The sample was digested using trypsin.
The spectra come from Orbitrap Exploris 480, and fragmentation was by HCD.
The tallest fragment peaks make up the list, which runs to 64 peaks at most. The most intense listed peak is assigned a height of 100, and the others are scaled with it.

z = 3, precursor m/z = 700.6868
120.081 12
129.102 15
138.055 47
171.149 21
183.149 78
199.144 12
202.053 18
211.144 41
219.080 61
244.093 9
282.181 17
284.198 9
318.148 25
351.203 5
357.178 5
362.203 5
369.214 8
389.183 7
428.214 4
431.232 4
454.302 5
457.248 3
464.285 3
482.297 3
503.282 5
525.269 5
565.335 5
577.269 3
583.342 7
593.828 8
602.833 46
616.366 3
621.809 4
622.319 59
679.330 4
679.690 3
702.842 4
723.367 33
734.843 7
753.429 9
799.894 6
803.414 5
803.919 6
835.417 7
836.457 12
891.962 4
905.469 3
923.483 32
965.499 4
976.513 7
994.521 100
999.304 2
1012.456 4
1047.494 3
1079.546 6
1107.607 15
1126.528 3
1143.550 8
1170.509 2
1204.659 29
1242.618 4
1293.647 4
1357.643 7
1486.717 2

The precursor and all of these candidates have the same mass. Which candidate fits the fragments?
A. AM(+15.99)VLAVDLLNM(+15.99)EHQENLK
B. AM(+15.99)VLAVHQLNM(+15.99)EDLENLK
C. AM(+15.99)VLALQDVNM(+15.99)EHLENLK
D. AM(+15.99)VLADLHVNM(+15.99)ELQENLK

Final answer: C, AM(+15.99)VLALQDVNM(+15.99)EHLENLK. In terms of matched b and y ions, the counts are 7 for A, 8 for B, 14 for C and 7 for D.

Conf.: firm, 99%
What each peak is: 129.102: y_1-18 | 219.080: b_2 | 318.148: b_3 | 431.232: b_4 | 503.282: y_4 | 616.366: y_5 | 621.809: y_10^2 | 679.330: y_11^2 | 734.843: y_12-17^2 | 753.429: y_6 | 799.894: y_13^2 | 803.414: y_14-64^2 | 803.919: y_14-64^2 isotope | 835.417: y_14^2 | 891.962: y_15^2 | 965.499: y_8-64 | 1079.546: y_9-64 | 1126.528: y_9-17 | 1143.550: y_9 | 1242.618: y_10 | 1293.647: y_11-64 | 1357.643: y_11